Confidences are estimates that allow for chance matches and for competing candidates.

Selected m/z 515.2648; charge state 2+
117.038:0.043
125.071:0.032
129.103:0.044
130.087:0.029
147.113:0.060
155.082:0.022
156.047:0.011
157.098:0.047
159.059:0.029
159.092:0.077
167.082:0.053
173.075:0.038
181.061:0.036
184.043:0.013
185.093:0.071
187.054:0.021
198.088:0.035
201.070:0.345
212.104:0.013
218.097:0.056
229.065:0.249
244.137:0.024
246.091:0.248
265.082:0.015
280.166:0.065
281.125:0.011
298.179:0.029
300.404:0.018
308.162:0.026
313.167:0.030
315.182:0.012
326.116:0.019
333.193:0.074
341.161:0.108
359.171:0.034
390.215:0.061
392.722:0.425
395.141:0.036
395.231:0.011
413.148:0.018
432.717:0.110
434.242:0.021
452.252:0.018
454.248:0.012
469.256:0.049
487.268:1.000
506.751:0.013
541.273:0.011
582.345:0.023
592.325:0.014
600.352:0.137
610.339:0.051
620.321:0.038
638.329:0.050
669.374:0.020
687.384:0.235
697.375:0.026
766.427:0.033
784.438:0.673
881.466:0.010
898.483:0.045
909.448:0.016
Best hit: MNPSLPGWK 99%
Modified residues: none
Chemical formula: C47H72N12O12S
Monoisotopic mass: 1028.5113 Da
Explained intensity: 79%
Backbone bonds with an ion: 8 of 8
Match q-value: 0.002
Protein's organism: Homo sapiens
Peak annotations: 487.268 -> y4 | 784.438 -> y7 | 392.722 -> y7++ | 229.065 -> b2-NH3 | 246.091 -> b2 | 687.384 -> y6 | 600.352 -> y5 | 341.161 -> int PGW | 159.092 -> imm. W | 333.193 -> y2 | 185.093 -> int PS | 280.166 -> int PSL-H2O | 390.215 -> y3 | 147.113 -> y1 | 218.097 -> a2 | 167.082 -> int PS-H2O | 638.329 -> int PSLPGW | 469.256 -> y4-H2O | 157.098 -> int PS-CO | 898.483 -> y8 | 129.103 -> y1-H2O | 766.427 -> y7-H2O | 298.179 -> int PSL | 130.087 -> y1-NH3 | 244.137 -> y4++ | 155.082 -> int PG | 669.374 -> y6-H2O | 326.116 -> b3-NH3 | 452.252 -> int PSLPG | 413.148 -> b4-NH3 | 212.104 -> int NP | 506.751 -> parent-NH3++ | 454.248 -> int LPGW | 315.182 -> y2-H2O | 395.231 -> int PSLP

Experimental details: This one is from Homo sapiens. Peptides were produced with trypsin as the protease. Measured on Q Exactive (HCD).